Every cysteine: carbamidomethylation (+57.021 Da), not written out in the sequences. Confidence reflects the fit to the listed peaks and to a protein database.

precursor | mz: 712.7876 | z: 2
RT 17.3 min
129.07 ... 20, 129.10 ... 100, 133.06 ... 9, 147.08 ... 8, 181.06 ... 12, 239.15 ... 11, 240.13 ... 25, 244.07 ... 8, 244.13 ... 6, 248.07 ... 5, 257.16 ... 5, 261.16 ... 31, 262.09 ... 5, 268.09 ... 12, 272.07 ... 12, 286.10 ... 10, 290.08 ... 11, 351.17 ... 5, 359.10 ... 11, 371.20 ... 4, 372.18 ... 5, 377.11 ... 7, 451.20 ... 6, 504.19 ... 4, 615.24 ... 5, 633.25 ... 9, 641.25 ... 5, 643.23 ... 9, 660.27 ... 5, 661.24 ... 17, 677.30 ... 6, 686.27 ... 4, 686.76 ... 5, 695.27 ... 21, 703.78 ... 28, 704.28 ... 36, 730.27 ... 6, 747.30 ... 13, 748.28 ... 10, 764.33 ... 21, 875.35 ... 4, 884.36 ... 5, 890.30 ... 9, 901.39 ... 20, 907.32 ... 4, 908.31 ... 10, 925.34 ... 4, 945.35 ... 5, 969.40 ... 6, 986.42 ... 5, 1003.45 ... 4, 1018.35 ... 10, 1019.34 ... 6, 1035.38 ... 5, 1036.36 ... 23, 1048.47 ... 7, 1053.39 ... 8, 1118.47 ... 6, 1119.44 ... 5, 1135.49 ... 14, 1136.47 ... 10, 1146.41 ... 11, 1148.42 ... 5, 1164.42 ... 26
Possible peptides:
#1 [Acetyl]-SCSFHSCQQKN, 0.90
Molecular formula: C56H85N19O21S2; Calculated monoisotopic mass: 1423.5609 Da; Precursor mass error: -0.2 ppm; Explained intensity: 57%; Cleavages seen: 9 of 10; Measured neutral mass: 1423.561 Da; Residues the ladder does not order: S1-C2
Fragment ions: y1 = 133.06; y2-NH3 = 244.13; int CS = 248.07; int QK = 257.16; y2 = 261.16; a2 = 262.09; b2-H2O = 272.07; b2 = 290.08; b3-H2O = 359.10; y3-H2O = 371.20; y3-NH3 = 372.18; b3 = 377.11; y7++ = 451.20; int SCQQ = 504.19; a5 = 633.25; b5-H2O = 643.23; y5-NH3 = 660.27; b5 = 661.24; y5 = 677.30; parent-H2O++ = 703.78; parent-NH3++ = 704.28; b6-H2O = 730.27; y6-NH3 = 747.30; b6 = 748.28; y6 = 764.33; y7-NH3 = 884.36; b7-H2O = 890.30; y7 = 901.39; b7 = 908.31; b8-H2O = 1018.35; b8-NH3 = 1019.34; b8 = 1036.36; y8 = 1048.47; y9-NH3 = 1118.47; y9 = 1135.49; b9-H2O = 1146.41; b9 = 1164.42

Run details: The sample material stems from Dicentrarchus labrax. Sample details: material: blood serum. Digest: trypsin. The data come from Orbitrap Exploris 480.